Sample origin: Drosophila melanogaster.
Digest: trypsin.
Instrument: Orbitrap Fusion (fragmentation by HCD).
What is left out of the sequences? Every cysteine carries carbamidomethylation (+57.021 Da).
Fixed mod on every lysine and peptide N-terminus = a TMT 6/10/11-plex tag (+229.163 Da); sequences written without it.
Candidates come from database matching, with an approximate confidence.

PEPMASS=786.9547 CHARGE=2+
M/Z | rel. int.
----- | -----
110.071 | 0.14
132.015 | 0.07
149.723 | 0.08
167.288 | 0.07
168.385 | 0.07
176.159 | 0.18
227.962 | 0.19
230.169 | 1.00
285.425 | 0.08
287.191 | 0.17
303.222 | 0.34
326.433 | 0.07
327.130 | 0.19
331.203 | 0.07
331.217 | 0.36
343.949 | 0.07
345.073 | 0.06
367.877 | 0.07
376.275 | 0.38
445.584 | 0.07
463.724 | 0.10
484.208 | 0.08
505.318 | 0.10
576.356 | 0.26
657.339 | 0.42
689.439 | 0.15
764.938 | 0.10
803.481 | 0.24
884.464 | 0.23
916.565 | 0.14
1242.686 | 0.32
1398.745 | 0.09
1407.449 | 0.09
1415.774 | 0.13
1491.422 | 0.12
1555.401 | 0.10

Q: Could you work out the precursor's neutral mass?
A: (m/z − 1.00728) × 2 = 1571.895 Da.

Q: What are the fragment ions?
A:
mz,ion
230.169,cleaved tag
657.339,b4
376.275,y1
331.217,b1
303.222,a1
1242.686,y9
576.356,y3
803.481,y5
884.464,b6
327.130,int. PND
689.439,y4
916.565,y6
505.318,y2

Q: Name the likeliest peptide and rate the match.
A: TPNDINLAEK
Conf.: 99%

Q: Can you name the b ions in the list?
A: b1, b4 and b6.

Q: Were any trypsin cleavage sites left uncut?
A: There are none.